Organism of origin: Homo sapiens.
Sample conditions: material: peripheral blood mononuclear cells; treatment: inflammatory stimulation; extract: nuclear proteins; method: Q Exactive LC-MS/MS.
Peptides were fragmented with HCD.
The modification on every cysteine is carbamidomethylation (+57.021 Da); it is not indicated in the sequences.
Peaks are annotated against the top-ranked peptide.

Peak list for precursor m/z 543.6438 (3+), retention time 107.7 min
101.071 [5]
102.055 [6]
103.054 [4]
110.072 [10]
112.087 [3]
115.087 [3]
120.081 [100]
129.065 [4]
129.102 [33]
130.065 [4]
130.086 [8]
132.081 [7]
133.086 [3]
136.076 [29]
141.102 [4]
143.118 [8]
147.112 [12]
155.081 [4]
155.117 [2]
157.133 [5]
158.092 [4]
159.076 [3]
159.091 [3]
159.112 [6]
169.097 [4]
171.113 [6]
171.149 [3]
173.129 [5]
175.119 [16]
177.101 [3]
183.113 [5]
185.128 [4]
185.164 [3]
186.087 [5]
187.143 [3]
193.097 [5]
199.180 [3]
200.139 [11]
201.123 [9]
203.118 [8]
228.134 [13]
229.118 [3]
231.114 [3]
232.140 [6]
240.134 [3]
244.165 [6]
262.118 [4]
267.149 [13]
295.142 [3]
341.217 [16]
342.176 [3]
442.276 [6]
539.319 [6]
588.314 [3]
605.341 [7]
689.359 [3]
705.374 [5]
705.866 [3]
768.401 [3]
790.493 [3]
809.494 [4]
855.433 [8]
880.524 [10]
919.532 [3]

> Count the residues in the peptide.
The peptide is 15 residues long.

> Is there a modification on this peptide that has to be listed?
None to report.

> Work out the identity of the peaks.
120.08 = Imm-F | 129.10 = y1-H2O | 130.09 = y1-NH3 | 147.11 = y1 | 171.11 = y3++ | 244.17 = y2 | 267.15 = a2 | 295.14 = b2 | 341.22 = y3 | 342.18 = int NLN | 539.32 = y5 | 809.49 = y8 | 880.52 = y9

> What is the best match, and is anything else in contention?
FFNLNIAAAKPTPPK
ID confidence: 99%
Alternatives: none

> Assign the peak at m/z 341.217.
It is y3 at m/z 341.217: the last 3 residues (PPK), charge 1+.